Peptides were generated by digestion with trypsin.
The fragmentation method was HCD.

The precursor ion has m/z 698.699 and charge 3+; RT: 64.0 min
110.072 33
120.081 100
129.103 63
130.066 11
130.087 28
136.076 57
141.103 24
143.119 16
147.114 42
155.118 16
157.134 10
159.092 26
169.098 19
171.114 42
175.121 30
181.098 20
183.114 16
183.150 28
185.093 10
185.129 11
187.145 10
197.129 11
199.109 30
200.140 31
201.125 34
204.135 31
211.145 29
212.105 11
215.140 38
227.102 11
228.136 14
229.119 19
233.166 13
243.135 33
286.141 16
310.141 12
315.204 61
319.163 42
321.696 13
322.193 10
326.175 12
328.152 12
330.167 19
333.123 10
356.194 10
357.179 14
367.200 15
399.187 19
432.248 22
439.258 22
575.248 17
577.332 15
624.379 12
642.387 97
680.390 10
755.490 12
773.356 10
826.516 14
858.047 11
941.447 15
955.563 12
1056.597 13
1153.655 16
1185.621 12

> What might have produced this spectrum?
LESMNPTPAPTEALPLLN[+0.9840]GK
Assignment confidence: firm, 99%
Lower-ranked matches: none in contention

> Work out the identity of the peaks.
| m/z | ion |
|---|---|
| 147.11 | y1 |
| 204.14 | y2 |
| 319.16 | y3 |
| 432.25 | y4 |
| 642.39 | y6 |
| 321.70 | y6++ |
| 826.52 | y8 |
| 1056.60 | y10 |
| 1153.66 | y11 |
| 577.33 | y11++ |
| 243.14 | b2 |
| 330.17 | b3 |
| 575.25 | b5 |
| 773.36 | b7 |
| 941.45 | b9 |
| 129.10 | y1-H2O |
| 130.09 | y1-NH3 |
| 215.14 | a2 |
| 286.14 | internal-LN[+0.9840]G |
| 310.14 | internal-PTE-H2O |
| 328.15 | internal-PTE |
| 333.12 | internal-SMN |
| 367.20 | internal-PTPA |
| 399.19 | internal-APTE |
| 439.26 | internal-PLLN[+0.9840] |

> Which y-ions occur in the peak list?
y1, y2, y3, y4, y6, y8, y10 and y11.

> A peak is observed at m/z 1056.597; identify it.
At m/z 1056.597 the ion is y10, which denotes the last 10 residues (TEALPLLNGK), charge 1+.

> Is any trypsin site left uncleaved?
The peptide contains none.

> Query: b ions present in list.
b2, b3, b5, b7 and b9.